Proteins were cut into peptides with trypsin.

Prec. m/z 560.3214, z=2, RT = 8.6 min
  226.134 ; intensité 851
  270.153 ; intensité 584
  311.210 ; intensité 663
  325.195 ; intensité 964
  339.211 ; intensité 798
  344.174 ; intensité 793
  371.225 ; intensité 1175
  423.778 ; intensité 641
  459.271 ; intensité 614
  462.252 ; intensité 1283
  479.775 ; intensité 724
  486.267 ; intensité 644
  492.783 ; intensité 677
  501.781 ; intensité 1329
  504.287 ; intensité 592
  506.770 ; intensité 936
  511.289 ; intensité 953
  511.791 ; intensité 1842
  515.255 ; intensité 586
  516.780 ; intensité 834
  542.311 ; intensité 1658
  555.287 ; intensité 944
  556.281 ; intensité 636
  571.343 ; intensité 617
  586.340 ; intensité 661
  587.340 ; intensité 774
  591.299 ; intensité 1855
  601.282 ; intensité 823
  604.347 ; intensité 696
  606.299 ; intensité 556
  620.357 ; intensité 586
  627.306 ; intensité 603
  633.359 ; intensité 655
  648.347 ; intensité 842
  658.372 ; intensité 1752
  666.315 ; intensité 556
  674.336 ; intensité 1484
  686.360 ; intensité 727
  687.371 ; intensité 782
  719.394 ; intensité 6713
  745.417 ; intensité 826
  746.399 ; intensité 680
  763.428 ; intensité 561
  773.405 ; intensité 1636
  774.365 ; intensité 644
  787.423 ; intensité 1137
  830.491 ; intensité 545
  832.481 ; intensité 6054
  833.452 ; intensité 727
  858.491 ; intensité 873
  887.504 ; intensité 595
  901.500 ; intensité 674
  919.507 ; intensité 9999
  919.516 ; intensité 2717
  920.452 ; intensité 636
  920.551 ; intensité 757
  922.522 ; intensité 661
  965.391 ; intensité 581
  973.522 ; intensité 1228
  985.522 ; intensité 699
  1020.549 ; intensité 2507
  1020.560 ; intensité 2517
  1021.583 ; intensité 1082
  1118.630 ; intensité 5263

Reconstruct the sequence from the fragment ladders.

A precursor at m/z 560.3214 with charge 2+ means a neutral mass of 1118.628 Da.

y series, C-terminal end first, starting from the mass of water plus a proton (19.018):
y? 462.252: +443.234 = an unassigned stretch
y? 591.299: +129.047 = E
y? 719.394: +128.095 = K
y? 832.481: +113.087 = L/I
y? 919.507: +87.026 = S
y? 1020.560: +101.053 = T
Last y -> MH+ (whole peptide): 99.08 = V

Stepping through the b ions from the N-terminus, beginning from a proton (1.007):
b? 658.372: +657.365 = an unassigned stretch
b? 773.405: +115.033 = D
b? 973.522: +200.117 = a gap that may be L/I + S, or T + V (this step gives no order)
What remains between the final b ion and the whole peptide (MH+, less water)? 128.10 = K

Reading, N- to C-terminus: VTSLKED[200.117]K (unresolved stretches are given as masses). L is written for L/I.

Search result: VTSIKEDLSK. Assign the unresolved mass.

200.117: LS, 200.116 by calculation
Its calculated mass is 1118.618 Da, and the precursor gives 1118.628.

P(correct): 0.99
Assignments: y4 = 462.252; y9-H2O++ = 501.781; y5 = 591.299; b6 = 658.372; y6 = 719.394; b7 = 773.405; y7 = 832.481; y8-H2O = 901.500; y8 = 919.507; b9 = 973.522; y9 = 1020.560